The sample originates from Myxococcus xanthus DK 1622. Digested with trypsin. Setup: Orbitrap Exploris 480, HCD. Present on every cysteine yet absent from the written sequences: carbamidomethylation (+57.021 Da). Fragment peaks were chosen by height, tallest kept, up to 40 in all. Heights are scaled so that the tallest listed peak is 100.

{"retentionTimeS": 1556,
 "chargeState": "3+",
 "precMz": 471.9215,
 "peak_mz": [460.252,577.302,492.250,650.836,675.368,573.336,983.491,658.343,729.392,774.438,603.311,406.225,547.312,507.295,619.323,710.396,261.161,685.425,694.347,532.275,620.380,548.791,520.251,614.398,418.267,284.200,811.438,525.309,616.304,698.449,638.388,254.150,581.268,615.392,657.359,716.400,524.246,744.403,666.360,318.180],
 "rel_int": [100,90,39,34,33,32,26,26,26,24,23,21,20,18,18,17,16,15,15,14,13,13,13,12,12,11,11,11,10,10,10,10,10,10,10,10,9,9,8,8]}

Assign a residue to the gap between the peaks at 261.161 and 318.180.
The separation is 57.019, consistent with glycine (G) at residue mass 57.021.

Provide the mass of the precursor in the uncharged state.
With 1.00728 as the proton mass, (m/z − 1.00728) × 3 = 1412.743 Da.

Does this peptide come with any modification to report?
Negative.

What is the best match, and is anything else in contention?
LFGIGDTHLPSTR [0.99]

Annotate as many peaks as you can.
261.161 = b2+, 318.180 = b3+, 406.225 = y7++, 460.252 = y4+, 492.250 = y9++, 548.791 = y10++, 573.336 = y5+, 577.302 = y11++, 603.311 = b6+, 650.836 = y12++, 710.396 = y6+, 811.438 = y7+, 983.491 = y9+

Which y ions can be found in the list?
y4, y5, y6, y7, y9, y10, y11 and y12.

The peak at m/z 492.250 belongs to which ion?
m/z 492.250: y9++, the last 9 residues (GDTHLPSTR), charge 2+.

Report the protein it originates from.
Metallophosphoesterase (MXAN_0344, Q1DFF5), residues 3 to 15.

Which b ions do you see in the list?
b2, b3 and b6.